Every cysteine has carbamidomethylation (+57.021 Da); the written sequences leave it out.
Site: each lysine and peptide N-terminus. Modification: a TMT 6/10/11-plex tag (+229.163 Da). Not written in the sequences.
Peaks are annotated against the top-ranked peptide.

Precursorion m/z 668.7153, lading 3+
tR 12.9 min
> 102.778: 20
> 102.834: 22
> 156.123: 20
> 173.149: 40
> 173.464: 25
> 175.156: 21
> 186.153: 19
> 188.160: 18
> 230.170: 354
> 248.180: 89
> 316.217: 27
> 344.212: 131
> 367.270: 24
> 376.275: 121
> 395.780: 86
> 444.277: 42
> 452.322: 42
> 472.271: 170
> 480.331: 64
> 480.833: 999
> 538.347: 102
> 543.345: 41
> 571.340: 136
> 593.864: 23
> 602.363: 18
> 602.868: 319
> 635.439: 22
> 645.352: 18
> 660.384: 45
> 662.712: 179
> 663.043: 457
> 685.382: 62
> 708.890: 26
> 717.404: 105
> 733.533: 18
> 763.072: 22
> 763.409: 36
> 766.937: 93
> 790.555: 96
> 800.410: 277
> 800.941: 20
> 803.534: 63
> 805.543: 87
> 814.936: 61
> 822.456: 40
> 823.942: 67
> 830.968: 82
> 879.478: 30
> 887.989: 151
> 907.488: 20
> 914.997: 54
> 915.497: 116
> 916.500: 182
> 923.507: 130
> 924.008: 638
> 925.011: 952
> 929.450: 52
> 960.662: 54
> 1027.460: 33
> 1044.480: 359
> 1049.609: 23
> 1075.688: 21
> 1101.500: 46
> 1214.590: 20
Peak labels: {"y1": 376.28, "y2": 733.53, "y2 2+": 367.27, "y3": 790.56, "y3 2+": 395.78, "y4 2+": 452.32, "y5": 960.66, "y5 2+": 480.83, "y6": 1075.69, "y6 2+": 538.35, "y7 2+": 602.87, "y8 2+": 660.38, "y9 2+": 717.40, "y10 2+": 766.94, "y11 2+": 830.97, "b1": 344.21, "b2": 472.27, "b3": 571.34, "b4": 685.38, "b5": 800.41, "b6": 929.45, "b7": 1044.48, "b8": 1101.50, "b9": 1214.59, "b11 2+": 814.94, "y7-H2O 2+": 593.86, "y9-NH3 2+": 708.89, "y11-NH3 2+": 822.46, "b7-NH3": 1027.46, "a1": 316.22, "a2": 444.28, "a3": 543.35, "p-H2O 3+": 662.71, "p-NH3 3+": 663.04, "whole tag": 230.17}
Likeliest peptide: NQVNDEDGLGKK
P(correct): 99%
Modified residues: only the fixed ones
Theoretical neutral mass: 2003.1256 Da
Bond coverage: 11 of 11
Protein's organism: Chaetomium thermophilum
Precursor neutral mass: 2003.124 Da
Order not shown by the fragments: none

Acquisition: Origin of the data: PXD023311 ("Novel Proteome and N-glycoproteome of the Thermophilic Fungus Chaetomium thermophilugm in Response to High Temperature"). Biological source: Thermochaetoides thermophila. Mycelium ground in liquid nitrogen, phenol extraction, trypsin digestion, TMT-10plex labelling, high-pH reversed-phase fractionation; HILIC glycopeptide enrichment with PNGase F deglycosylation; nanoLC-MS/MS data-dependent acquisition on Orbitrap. For digestion, trypsin was used. Measured on Q Exactive Plus (HCD).